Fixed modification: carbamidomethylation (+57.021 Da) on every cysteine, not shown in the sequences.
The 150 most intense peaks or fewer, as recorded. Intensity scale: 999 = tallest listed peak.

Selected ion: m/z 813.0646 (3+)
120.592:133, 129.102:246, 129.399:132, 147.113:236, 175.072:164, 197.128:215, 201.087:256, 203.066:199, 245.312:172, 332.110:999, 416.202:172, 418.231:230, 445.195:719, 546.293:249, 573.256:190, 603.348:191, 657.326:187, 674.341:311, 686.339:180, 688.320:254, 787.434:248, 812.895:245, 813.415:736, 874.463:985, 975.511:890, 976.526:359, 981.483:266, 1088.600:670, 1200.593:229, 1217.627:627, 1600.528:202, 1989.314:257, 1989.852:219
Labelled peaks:
129.102 y1-H2O+
147.113 y1+
175.072 a2+
201.087 AE internal
203.066 b2+
332.110 b3+
418.231 y4+
445.195 b4+
546.293 y5+
573.256 b5+
657.326 y6-NH3+
674.341 y6+
686.339 b6+
787.434 y7+
874.463 y8+
975.511 y9+
1088.600 y10+
1217.627 y11+
Top hit: SDELQLSQM[+15.9949]TAELTSLQQAAEK
Estimated confidence: high, 99%
Modified residues: oxidation on M9 | Molecular formula: C100H169N27O41S | Calculated monoisotopic mass: 2436.1690 Da | Error: +1.2 ppm | Intensity explained: 67% | From protein: Structural maintenance of chromosomes protein (LOC113492451, A0A7E5VBM4)

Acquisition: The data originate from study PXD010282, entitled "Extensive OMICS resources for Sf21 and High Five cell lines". The study's record names Spodoptera frugiperda and Trichoplusia ni. Sample conditions: strain: High Five; material: cells; extract: tryptic peptides, high pH reversed-phase prefractionated; method: MaxQuant Andromeda peak list, HCD FTMS. For digestion, trypsin was used. Where isotope peaks gave a fragment's charge, it was converted to its singly charged m/z.